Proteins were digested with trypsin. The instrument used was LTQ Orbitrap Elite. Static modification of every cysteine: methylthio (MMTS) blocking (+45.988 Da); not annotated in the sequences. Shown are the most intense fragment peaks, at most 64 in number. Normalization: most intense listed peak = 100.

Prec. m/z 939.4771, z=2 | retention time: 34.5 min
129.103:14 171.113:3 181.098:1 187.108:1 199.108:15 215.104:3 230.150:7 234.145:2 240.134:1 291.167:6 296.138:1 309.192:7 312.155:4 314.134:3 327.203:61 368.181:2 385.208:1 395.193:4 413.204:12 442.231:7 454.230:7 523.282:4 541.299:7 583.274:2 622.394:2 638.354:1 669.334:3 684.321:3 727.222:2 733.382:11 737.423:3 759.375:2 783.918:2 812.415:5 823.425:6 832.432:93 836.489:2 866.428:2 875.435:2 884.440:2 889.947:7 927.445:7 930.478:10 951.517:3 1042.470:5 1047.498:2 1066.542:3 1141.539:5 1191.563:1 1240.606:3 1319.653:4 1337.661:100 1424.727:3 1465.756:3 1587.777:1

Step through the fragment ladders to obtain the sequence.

Since the precursor at m/z 939.4771 has charge 2+, its neutral mass is 1876.940 Da.

The y ions, taken from the C-terminus, build up from water plus a proton (19.018):
y2 234.145: +215.127 = a gap consistent with K + S
y3 291.167: +57.022 = G
y4 454.230: +163.063 = Y
y5 583.274: +129.044 = E
y6 684.321: +101.047 = T
y7 812.415: +128.094 = K
y8 927.445: +115.030 = D
y9 1042.470: +115.025 = D
y10 1141.539: +99.069 = V
y11 1240.606: +99.067 = V
y12 1337.661: +97.055 = P
y13 1465.756: +128.095 = K
MH+ minus the last y ion: 412.19 = a stretch of undetermined residues

b series, reading in from the N-terminus, initial value a proton (1.007):
b2 215.104: +214.097 = a gap consistent with D + V
b3 312.155: +97.051 = P
b4 413.204: +101.049 = T
b5 541.299: +128.095 = K
b6 638.354: +97.055 = P
b7 737.423: +99.069 = V
b8 836.489: +99.066 = V
b9 951.517: +115.028 = D
b10 1066.542: +115.025 = D
b ion 1424.727: +358.185 = a stretch of undetermined residues

So far the sequence reads (214.097 Da)PTKPVVDDKTEYG(215.127 Da), with masses in place of the unread parts.

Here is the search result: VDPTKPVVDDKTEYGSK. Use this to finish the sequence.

VD accounts for the 214.097 gap (calc. 214.095).
SK accounts for the 215.127 gap (calc. 215.127).
Total: 1876.942 Da calculated, 1876.940 Da from the precursor.

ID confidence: 99%
Marked peaks:
mz,ion
129.103,y1-H2O
171.113,int(PT-CO)
181.098,int(PT-H2O)
187.108,a2
199.108,int(PT)
215.104,b2
230.150,int(TK)
234.145,y2
291.167,y3
309.192,int(PTK-H2O)
312.155,b3
314.134,int(DPT)
327.203,int(PTK)
385.208,a4
395.193,b4-H2O
413.204,b4
442.231,int(DPTK)
454.230,y4
541.299,b5
583.274,y5
622.394,int(PTKPVV)
638.354,b6
669.334,y12(2+)
684.321,y6
733.382,y13(2+)
737.423,b7
812.415,y7
823.425,y15-H2O(2+)
832.432,y15(2+)
836.489,b8
866.428,b16(2+)
889.947,y16(2+)
927.445,y8
930.478,p-H2O(2+)
951.517,b9
1042.470,y9
1066.542,b10
1141.539,y10
1240.606,y11
1319.653,y12-H2O
1337.661,y12
1424.727,b13
1465.756,y13